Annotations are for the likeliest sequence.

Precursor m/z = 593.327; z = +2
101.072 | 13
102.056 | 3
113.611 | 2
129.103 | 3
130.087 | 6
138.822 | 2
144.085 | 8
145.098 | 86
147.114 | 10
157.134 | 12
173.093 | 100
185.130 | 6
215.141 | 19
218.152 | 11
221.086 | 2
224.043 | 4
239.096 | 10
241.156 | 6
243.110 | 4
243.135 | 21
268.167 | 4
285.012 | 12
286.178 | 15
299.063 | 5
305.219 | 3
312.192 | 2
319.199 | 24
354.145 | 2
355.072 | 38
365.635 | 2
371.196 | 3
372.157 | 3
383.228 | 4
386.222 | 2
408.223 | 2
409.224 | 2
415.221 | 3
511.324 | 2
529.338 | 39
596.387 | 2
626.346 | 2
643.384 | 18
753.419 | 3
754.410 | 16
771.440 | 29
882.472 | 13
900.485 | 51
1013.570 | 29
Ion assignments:
147.114  y1
218.152  y2
319.199  y3
529.338  y5
643.384  y6
771.440  y7
386.222  y7++
900.485  y8
1013.570  y9
173.093  b2
286.178  b3
415.221  b4
129.103  y1-H2O
130.087  y1-NH3
511.324  y5-H2O
754.410  y7-NH3
882.472  y8-H2O
268.167  b3-H2O
145.098  a2
157.134  internal-AL-CO
185.130  internal-AL
215.141  internal-LT
243.110  internal-QN
243.135  internal-LE
312.192  internal-PLT
371.196  internal-LEQ
101.072  immonium Q
102.056  immonium E
Rank 1: TALEQNPLTAK 0.99
PTMs: none
Chemical formula: C51H88N14O18
Calculated mass: 1184.6401 Da
Share of listed intensity explained: 83%
Bond coverage: 8 of 10
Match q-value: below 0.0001
From protein: Galactose-1-phosphate uridylyltransferase (galT, P39575)
Protein positions: 435-445
Neutral mass: 1184.639 Da
Residues whose order the peaks leave open: T1-A2, P7-L8

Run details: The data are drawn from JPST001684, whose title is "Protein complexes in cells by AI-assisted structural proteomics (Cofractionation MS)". Taxon: Bacillus subtilis subsp. subtilis str. 168. The sample: strain: 168. Digestion: trypsin. Run on Q Exactive.